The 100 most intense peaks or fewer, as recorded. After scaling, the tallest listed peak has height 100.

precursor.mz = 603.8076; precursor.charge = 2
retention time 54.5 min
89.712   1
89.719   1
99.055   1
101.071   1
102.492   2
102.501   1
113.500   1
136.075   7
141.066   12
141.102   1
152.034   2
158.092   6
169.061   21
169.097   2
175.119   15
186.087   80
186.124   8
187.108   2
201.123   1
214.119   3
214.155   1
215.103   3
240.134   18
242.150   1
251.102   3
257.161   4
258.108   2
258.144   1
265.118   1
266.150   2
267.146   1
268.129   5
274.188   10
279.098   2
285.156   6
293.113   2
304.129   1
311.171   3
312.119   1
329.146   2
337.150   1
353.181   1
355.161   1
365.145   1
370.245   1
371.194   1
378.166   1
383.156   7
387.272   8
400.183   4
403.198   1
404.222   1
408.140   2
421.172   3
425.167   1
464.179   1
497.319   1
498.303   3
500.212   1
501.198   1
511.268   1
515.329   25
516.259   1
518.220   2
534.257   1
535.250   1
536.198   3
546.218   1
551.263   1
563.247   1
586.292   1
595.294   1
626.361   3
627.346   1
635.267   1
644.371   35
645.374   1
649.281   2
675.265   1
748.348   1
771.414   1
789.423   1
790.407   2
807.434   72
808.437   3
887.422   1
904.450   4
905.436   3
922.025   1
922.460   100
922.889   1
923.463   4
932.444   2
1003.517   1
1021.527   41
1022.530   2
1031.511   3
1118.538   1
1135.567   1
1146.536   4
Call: ANVDYEQIVR (prob. 99%)
Elemental formula: C52H83N15O18 | Error: -2.8 ppm | Matched intensity: 87% | Cleavages seen: 9 of 9 | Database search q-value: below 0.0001 | Protein: S-adenosylmethionine synthase 4 (METK4, Q9LUT2) | Residues: 61-70 | Neutral mass: 1205.601 Da
Labelled peaks:
y_1: 175.119
y_2: 274.188
y_3: 387.272
y_4: 515.329
y_5: 644.371
y_6: 807.434
y_6^2+: 404.222
y_7: 922.460
y_8: 1021.527
y_8^2+: 511.268
y_9: 1135.567
b_2: 186.087
b_3: 285.156
b_4: 400.183
b_5: 563.247
y_3-17: 370.245
y_4-18: 497.319
y_4-17: 498.303
y_5-18: 626.361
y_5-17: 627.346
y_6-18: 789.423
y_6-17: 790.407
y_7-18: 904.450
y_7-17: 905.436
y_8-18: 1003.517
y_9-17: 1118.538
b_2-17: 169.061
b_3-18: 267.146
b_3-17: 268.129
b_4-17: 383.156
b_5-17: 546.218
b_6-17: 675.265
a_2: 158.092
a_3: 257.161
a_5: 535.250
prec-17^2+: 595.294
internal-NV-28: 186.124
internal-VD-28: 187.108
internal-NV: 214.119
internal-QI-28: 214.155
internal-VD: 215.103
internal-QI: 242.150
internal-DY-28: 251.102
internal-EQ: 258.108
internal-YE-28: 265.118
internal-DY: 279.098
internal-YE: 293.113
internal-NVD: 329.146
internal-EQI-18: 353.181
internal-EQI: 371.194
internal-VDY: 378.166
internal-DYE: 408.140
internal-YEQ: 421.172
internal-YEQI: 534.257
internal-DYEQ: 536.198
imm Q: 101.071
imm Y: 136.075
y_5 isotope: 645.374
y_6 isotope: 808.437
y_7 isotope: 923.463
y_8 isotope: 1022.530

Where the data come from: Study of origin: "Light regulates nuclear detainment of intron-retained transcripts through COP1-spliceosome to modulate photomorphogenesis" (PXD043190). This sample is of Arabidopsis thaliana origin. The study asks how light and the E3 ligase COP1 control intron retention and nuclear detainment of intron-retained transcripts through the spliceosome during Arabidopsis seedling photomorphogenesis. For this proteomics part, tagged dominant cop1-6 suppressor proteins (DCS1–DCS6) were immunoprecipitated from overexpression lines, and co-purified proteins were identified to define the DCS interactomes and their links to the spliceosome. Recorded for this sample: genotype: DCS2 overexpression (YFP tag); treatment: immunoprecipitation bait DCS2 (YFP tag). Peptides were generated by digestion with trypsin. The instrument in this experiment was Orbitrap Fusion; ions were fragmented by HCD.